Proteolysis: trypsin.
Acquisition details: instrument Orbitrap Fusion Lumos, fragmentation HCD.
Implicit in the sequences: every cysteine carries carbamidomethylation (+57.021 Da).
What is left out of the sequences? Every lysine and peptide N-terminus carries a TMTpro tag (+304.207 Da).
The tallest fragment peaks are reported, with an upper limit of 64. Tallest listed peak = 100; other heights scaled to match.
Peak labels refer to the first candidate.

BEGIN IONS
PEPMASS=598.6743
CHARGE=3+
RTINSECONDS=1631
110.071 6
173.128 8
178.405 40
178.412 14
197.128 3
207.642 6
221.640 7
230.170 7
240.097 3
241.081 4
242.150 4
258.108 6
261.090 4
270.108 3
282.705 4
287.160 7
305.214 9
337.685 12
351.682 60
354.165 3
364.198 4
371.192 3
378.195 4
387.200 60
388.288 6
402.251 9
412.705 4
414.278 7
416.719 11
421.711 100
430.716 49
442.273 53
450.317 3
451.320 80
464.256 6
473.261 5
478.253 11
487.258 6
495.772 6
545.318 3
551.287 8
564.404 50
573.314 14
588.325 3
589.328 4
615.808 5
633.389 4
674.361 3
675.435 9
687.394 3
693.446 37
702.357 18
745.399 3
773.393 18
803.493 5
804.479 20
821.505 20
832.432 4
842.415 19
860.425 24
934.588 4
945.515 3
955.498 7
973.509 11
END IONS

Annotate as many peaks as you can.
451.32,y1 +K
564.40,y2 +L
282.71,y2^2
693.45,y3 +E
821.51,y4 +Q
934.59,y5 +L
442.27,b1 +H
221.64,b1^2
573.31,b2 +M
287.16,b2^2
702.36,b3 +E
351.68,b3^2
773.39,b4 +A
387.20,b4^2
860.43,b5 +S
430.72,b5^2
973.51,b6 +L
487.26,b6^2
551.29,b7^2 +Q
615.81,b8^2 +E
675.44,y3-18
803.49,y4-18
804.48,y4-17
402.25,y4-18^2
378.20,b4-18^2
842.42,b5-18
421.71,b5-18^2
955.50,b6-18
478.25,b6-18^2
414.28,a1
545.32,a2
674.36,a3
745.40,a4
832.43,a5
945.52,a6
240.10,internal QE-18
242.15,internal LQ
258.11,internal QE
261.09,internal ME
371.19,internal LQE
110.07,imm. H
305.21,intact tag

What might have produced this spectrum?
HMEASLQELK
Match probability: 0.99

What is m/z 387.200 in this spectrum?
m/z 387.200 is identified as b4^2, representing the first 4 residues (HMEA), charge 2+.

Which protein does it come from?
Insulin-like growth factor-binding protein 5 (IGFBP5, P24593), residues 195 to 204.

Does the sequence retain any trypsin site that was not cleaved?
No missed sites.

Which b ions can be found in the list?
b1, b2, b3, b4, b5, b6, b7 and b8.